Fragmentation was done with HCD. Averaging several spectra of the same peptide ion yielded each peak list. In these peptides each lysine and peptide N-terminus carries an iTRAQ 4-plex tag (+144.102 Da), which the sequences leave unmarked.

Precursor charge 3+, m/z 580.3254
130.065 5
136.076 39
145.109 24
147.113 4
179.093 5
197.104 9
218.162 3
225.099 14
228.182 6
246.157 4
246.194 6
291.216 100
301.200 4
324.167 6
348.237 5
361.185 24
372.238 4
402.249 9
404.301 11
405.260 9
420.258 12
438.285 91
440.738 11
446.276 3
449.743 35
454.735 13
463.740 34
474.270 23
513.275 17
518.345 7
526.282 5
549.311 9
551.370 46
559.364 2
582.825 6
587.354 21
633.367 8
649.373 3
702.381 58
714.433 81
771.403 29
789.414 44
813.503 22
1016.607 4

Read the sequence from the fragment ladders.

The neutral mass is 1737.954 Da for the 3+ precursor at m/z 580.3254.

y ladder, starting at 19.018 for water plus a proton, read from the C-terminus:
y1 291.216: +272.198 = K(+144.10)
y2 438.285: +147.069 = F
y3 551.370: +113.085 = L/I
y4 714.433: +163.063 = Y
y5 813.503: +99.070 = V
Spacing between the final y ion and MH+: 925.46 = a gap, not read here

b ions, from the N-terminus, starting at a proton (1.007):
b1 246.157: +245.150 = T with the terminal +144.10
b2 361.185: +115.028 = D
b3 474.270: +113.085 = L/I
b4 587.354: +113.084 = L/I
b5 702.381: +115.027 = D
b6 789.414: +87.033 = S

b 789.414 plus y 813.503 differs from the neutral mass plus two protons by 137.05 = H

Sequence matched: TDLLDSHVYIFK (theoretical mass 1737.955 Da). The masses do not tell L from I, so that choice is not read from the ladders.

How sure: high
Fragment assignments:
y1 291.22
y2 438.29
y3 551.37
y4 714.43
y5 813.50
b1 246.16
b2 361.19
b3 474.27
b4 587.35
b5 702.38
b6 789.41
b7²⁺ 463.74
b8²⁺ 513.28
b6-H2O 771.40
b7-H2O²⁺ 454.74
a1 218.16
a3 446.28
a4 559.36
SH-CO internal 197.10
SH internal 225.10
SHV internal 324.17
immonium Y 136.08
cleaved tag 145.11